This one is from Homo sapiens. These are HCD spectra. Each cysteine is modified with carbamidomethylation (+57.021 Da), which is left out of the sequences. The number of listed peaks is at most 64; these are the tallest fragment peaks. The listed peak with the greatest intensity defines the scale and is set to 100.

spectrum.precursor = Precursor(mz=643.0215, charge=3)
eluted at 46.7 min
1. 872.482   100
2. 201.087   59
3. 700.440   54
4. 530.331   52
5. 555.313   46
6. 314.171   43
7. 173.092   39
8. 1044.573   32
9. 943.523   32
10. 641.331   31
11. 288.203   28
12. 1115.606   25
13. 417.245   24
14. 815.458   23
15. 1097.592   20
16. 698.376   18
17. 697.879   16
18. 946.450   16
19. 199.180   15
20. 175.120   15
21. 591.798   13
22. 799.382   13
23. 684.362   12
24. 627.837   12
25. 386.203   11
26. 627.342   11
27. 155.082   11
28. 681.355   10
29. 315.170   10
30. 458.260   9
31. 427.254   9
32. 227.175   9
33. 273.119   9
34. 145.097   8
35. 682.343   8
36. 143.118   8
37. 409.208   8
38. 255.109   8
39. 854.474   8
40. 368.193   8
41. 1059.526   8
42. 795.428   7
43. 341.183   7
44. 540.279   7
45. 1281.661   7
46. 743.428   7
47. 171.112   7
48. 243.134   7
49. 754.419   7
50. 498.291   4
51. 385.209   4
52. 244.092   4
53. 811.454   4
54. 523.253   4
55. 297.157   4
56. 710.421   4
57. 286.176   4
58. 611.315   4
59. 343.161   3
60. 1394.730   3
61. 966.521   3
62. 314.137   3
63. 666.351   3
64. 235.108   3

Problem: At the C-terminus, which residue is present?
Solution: Arginine (R).

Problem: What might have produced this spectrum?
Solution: AELIANSLATAGDGLIELR (0.99)

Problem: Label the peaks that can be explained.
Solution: {"175.12": "y1", "288.20": "y2", "417.25": "y3", "530.33": "y4", "700.44": "y6", "815.46": "y7", "872.48": "y8", "943.52": "y9", "1044.57": "y10", "1115.61": "y11", "201.09": "b2", "314.17": "b3", "427.25": "b4", "498.29": "b5", "854.47": "y8-H2O", "1097.59": "y11-H2O", "681.36": "b7-H2O", "682.34": "b7-NH3", "795.43": "b8-NH3", "966.52": "b10-H2O", "173.09": "a2", "286.18": "a3", "143.12": "internal GL-CO", "171.11": "internal GL", "199.18": "internal LI-CO", "227.18": "internal LI", "243.13": "internal EL", "244.09": "internal AGD", "255.11": "internal ANS-H2O", "273.12": "internal ANS", "343.16": "internal GDGL", "386.20": "internal IANS"}
Likely also present: KFHGILDQGEGVLIIFDEPPVDK, 4+, precursor 642.34. Ions: y4 458.26, y5 555.31, y7 799.38, y8 946.45, b12 1281.66